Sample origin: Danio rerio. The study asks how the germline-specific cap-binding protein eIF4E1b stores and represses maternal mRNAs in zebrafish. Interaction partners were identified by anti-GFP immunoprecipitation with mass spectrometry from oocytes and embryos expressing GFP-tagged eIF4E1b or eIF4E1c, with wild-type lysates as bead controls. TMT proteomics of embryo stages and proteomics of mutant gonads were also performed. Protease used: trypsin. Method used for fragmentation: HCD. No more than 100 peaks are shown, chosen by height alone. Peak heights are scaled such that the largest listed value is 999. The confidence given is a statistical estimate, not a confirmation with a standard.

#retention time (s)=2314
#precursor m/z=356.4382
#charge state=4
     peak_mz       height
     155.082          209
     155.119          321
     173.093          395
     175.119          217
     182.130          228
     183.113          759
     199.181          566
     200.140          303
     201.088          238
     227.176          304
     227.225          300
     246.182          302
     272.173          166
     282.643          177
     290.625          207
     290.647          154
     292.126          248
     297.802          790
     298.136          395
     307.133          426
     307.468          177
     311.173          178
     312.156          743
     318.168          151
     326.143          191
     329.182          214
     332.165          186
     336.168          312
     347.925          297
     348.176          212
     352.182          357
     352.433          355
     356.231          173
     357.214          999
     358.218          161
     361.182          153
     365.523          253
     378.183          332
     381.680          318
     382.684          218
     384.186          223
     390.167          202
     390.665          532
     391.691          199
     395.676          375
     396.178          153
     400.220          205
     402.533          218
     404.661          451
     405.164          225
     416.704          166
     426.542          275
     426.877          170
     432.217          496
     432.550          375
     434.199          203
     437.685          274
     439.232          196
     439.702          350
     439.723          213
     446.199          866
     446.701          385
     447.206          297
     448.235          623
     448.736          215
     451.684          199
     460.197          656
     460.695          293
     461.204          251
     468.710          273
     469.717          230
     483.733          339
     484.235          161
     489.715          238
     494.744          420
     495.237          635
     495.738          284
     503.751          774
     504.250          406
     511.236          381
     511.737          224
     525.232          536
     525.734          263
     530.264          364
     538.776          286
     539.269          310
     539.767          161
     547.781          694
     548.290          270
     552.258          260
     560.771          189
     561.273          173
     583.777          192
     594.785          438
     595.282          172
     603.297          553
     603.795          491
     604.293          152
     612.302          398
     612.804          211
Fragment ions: y2 246.18; y6++ 391.69; y7++ 448.24; y9++ 547.78; y10++ 612.30; b2 200.14; b3 329.18; b4 400.22; b8++ 468.71; y3-H2O 356.23; y7-H2O++ 439.23; y7-NH3++ 439.72; y8-NH3++ 503.75; y9-H2O++ 538.78; y9-NH3++ 539.27; y10-H2O++ 603.30; b2-H2O 182.13; b2-NH3 183.11; b3-H2O 311.17; b3-NH3 312.16; b8-NH3++ 460.20; p-NH3++++ 352.18; p-NH3++++ M+1 352.43; y7++ M+1 448.74; b8-NH3++ M+1 460.70; y8-NH3++ M+1 504.25; y9-NH3++ M+1 539.77; y10-H2O++ M+1 603.80; y10-H2O++ M+2 604.29; y10++ M+1 612.80
What it could be:
1. KAEAQLQELQVK with a calcium ion in place of two protons (+37.947 Da); the site is not settled (90%)
Species: Danio rerio | Observed mass: 1421.724 Da